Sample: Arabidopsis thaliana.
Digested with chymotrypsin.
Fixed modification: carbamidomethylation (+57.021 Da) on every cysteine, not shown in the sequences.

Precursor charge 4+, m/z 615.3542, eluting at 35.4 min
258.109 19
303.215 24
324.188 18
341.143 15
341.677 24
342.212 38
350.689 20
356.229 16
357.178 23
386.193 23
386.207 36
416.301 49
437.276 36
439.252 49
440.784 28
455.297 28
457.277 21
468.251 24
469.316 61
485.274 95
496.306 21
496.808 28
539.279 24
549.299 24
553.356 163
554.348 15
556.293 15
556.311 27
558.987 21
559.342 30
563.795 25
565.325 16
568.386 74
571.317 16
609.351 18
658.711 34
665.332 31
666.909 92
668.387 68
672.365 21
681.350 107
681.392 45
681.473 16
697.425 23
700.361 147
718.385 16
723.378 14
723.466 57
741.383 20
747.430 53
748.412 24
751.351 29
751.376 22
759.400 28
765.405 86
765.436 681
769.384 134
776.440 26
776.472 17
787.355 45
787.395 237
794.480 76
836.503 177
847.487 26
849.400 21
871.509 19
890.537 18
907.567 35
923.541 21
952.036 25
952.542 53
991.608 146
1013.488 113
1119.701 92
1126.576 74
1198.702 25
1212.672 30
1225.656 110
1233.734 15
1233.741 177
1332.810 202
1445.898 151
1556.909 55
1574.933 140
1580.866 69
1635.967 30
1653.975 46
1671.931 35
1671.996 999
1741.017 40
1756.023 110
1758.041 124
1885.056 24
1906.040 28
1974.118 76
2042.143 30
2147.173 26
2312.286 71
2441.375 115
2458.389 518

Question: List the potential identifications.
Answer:
- KQEVAGSSPELVNKLIPDHIKR, 0.99

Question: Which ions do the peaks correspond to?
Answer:
int. QE: 258.109
y2: 303.215
b7-18^2+: 341.677
int. VNK: 342.212
b7^2+: 350.689
int. NKL: 356.229
int. QEV: 357.178
b3: 386.207
y3: 416.301
int. LVNK: 455.297
a4: 457.277
b4-17: 468.251
int. NKLI: 469.316
b4: 485.274
y8^2+: 496.306
b5-17: 539.279
y4: 553.356
b5: 556.311
b11^2+: 563.795
b16^3+: 565.325
y18^3+: 658.711
y11^2+: 666.909
y5: 668.387
a7: 672.365
int. PELVNK: 681.392
b7: 700.361
y6-18: 747.430
y6-17: 748.412
a8: 759.400
y6: 765.436
b8-18: 769.384
b8: 787.395
y14^2+: 836.503
b16^2+: 847.487
y15-17^2+: 871.509
y16^2+: 923.541
y17^2+: 952.036
y17^2+ isotope: 952.542
y8: 991.608
b10: 1013.488
y9: 1119.701
b11: 1126.576
b12: 1225.656
y10: 1233.741
y11: 1332.810
y12: 1445.898
y13-18: 1556.909
y13: 1574.933
b15: 1580.866
y14-18: 1653.975
y14: 1671.996
y15-18: 1741.017
y17-18: 1885.056
b18: 1906.040
y18: 1974.118
y21-18: 2312.286
precursor: 2458.389

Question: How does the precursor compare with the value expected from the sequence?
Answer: The m/z calculates to 615.3499, so the error is +7.0 ppm.

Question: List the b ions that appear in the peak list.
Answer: b3, b4, b5, b7, b8, b10, b11, b12, b15, b16 and b18.

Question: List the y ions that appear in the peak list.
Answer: y2, y3, y4, y5, y6, y8, y9, y10, y11, y12, y13, y14, y16, y17 and y18.

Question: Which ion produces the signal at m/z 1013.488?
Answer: Ion b10 is the peak at m/z 1013.488: the first 10 residues (KQEVAGSSPE), charge 1+.